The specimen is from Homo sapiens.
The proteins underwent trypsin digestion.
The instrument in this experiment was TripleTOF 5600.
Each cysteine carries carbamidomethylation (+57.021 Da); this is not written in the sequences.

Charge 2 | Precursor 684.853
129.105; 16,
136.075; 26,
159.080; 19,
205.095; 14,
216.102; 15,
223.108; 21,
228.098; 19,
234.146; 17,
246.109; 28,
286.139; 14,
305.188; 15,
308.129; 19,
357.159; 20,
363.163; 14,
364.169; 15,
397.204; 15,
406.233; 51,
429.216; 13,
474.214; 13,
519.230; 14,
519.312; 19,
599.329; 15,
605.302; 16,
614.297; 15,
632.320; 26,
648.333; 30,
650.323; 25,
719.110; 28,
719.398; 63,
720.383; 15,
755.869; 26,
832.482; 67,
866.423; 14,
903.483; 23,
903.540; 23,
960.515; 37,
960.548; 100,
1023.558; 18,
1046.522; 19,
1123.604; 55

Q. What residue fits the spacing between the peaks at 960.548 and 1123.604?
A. Observed difference: 163.056. Matching residue: tyrosine (Y). Residue mass: 163.063.

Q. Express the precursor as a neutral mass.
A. First m/z − 1.00728, then × 2: 1367.691 Da.

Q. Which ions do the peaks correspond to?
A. 234.146 is y(2) +SK, 305.188 is y(3) +A, 406.233 is y(4) +T, 519.312 is y(5) +I, 719.398 is y(7) +AE, 832.482 is y(8) +L, 960.548 is y(10) +GA, 1123.604 is y(11) +Y, 159.080 is b(2) +TG, 246.109 is b(3) +S, 650.323 is b(7), 129.105 is y(1)-H2O, 228.098 is b(3)-H2O, 1046.522 is b(11)-H2O, 308.129 is int. GSY, 136.075 is Imm-Y

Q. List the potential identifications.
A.
* TGSYGALAEITASK (99%)